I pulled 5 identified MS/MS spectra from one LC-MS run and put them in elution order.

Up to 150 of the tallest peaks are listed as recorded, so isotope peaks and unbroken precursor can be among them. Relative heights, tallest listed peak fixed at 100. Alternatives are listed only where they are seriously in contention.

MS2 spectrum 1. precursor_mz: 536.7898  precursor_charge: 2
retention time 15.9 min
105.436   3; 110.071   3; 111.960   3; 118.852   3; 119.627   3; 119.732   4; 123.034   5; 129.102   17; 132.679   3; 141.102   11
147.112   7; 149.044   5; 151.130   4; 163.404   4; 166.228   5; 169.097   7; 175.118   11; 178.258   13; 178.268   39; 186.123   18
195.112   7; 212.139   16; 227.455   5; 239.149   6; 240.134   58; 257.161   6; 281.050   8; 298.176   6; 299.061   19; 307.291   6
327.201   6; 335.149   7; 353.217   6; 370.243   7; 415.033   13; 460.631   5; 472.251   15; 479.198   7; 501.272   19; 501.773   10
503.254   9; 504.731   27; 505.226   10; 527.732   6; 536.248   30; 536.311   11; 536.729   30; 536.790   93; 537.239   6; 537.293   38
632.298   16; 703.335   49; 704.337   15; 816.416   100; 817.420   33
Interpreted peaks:
y1 +R: 175.118
y6: 703.335
y7 +L: 816.416
b2 +KQ: 257.161
b3 +L: 370.243
b2-18: 239.149
b2-17: 240.134
b3-17: 353.217
precursor^2: 536.790
precursor^2+i: 537.293
y6+i: 704.337
y7+i: 817.420
Likeliest peptide: KQLQEEAAR 0.90

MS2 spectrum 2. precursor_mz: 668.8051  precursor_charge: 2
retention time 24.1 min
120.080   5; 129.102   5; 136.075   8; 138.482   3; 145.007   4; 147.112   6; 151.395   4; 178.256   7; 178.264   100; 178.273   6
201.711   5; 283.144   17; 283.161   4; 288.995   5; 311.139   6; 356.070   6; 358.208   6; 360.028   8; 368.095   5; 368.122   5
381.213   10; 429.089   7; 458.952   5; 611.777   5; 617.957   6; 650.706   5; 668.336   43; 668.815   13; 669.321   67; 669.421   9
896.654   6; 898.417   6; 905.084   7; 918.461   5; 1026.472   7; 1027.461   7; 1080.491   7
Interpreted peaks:
y1 +K: 147.112
y7: 898.417
y8 +Q: 1026.472
b2 +YF: 311.139
y1-18: 129.102
a2: 283.144
imm. F: 120.080
imm. Y: 136.075
Likeliest peptide: YFQDEEYKSK 0.90

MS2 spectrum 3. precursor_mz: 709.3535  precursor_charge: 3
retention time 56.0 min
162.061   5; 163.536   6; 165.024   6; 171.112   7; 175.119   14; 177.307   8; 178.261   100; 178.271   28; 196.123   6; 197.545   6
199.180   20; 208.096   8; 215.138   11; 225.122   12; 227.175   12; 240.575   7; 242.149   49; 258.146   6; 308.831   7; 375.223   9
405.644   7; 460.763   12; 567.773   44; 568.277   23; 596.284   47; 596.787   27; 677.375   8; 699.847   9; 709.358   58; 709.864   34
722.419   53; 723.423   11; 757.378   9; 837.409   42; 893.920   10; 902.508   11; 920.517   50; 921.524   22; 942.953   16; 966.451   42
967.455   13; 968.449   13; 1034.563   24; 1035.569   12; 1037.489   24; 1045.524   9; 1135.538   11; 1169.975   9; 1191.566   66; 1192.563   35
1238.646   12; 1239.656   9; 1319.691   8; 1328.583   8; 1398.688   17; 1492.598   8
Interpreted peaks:
y3 +VEK: 375.223
y6 +PHL: 722.419
y8 +PT: 920.517
y8^2: 460.763
y9 +N: 1034.563
y11 +GF: 1238.646
y12 +C[Carbamidomethyl]: 1398.688
y12^2: 699.847
y16^2: 942.953
b2 +LQ: 242.149
y2-18: 258.146
y8-18: 902.508
b2-17: 225.122
precursor^3: 709.358
y6+i: 723.423
y8+i: 921.524
y9+i: 1035.569
y11+i: 1239.656
Likeliest peptide: LQVC[Carbamidomethyl]NLC[Carbamidomethyl]GFNPTPHLVEK 0.90

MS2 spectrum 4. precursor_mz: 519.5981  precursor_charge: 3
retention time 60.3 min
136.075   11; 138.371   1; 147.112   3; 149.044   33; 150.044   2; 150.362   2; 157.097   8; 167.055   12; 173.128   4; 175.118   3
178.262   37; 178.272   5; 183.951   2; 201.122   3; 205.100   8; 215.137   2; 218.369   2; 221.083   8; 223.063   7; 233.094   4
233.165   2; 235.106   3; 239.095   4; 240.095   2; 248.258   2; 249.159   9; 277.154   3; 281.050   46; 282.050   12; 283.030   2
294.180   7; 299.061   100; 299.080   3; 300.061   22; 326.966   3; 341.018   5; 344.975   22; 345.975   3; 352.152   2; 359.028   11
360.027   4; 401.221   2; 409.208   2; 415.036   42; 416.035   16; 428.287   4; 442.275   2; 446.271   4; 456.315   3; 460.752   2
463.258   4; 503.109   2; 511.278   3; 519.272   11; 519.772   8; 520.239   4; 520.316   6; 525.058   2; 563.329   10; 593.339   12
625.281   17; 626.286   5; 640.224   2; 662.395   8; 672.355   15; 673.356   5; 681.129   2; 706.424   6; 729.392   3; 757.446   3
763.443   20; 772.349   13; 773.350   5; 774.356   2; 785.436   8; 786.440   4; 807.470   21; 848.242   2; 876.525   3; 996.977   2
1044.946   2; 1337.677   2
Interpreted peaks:
y1 +K: 147.112
y2 +F: 294.180
y3 +D: 409.208
y5 +SE: 625.281
y6 +F: 772.349
b4: 428.287
b6 +ED: 672.355
b7 +L: 785.436
y2-17: 277.154
y4-18: 520.239
a7: 757.446
y5+i: 626.286
b6+i: 673.356
y6+i: 773.350
y6+2i: 774.356
b7+i: 786.440
Likeliest peptide: KVTVEDLFSEDFK 0.90
Probably co-isolated: TMTLFSALR [z=2] - y1 175.118, b2 233.094, y4 446.271, y5 593.339, y6 706.424, y7 807.470

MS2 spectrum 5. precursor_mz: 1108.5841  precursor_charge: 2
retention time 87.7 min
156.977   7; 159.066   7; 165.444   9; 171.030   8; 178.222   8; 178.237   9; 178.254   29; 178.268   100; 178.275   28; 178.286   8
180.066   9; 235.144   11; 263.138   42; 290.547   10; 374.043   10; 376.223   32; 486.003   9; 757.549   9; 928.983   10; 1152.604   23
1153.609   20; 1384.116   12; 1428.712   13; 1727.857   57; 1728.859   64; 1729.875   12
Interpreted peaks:
y10: 1152.604
y12 +FE: 1428.712
y15 +PTT: 1727.857
b2 +YV: 263.138
b3 +I: 376.223
a2: 235.144
y10+i: 1153.609
y15+i: 1728.859
y15+2i: 1729.875
Likeliest peptide: YVIIPTTFEPGYTGEFLLR 0.90

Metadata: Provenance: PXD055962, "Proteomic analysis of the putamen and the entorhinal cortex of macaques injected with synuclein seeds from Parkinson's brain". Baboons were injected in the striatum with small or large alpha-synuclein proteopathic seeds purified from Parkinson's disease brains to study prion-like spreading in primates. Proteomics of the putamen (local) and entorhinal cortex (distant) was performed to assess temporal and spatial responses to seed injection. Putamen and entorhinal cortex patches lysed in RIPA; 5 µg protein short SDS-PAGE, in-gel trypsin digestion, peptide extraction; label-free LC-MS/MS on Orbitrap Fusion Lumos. Sample details: organism: Papio (baboon). The enzyme used for digestion was trypsin. Data were collected with HCD fragmentation on Orbitrap Fusion Lumos.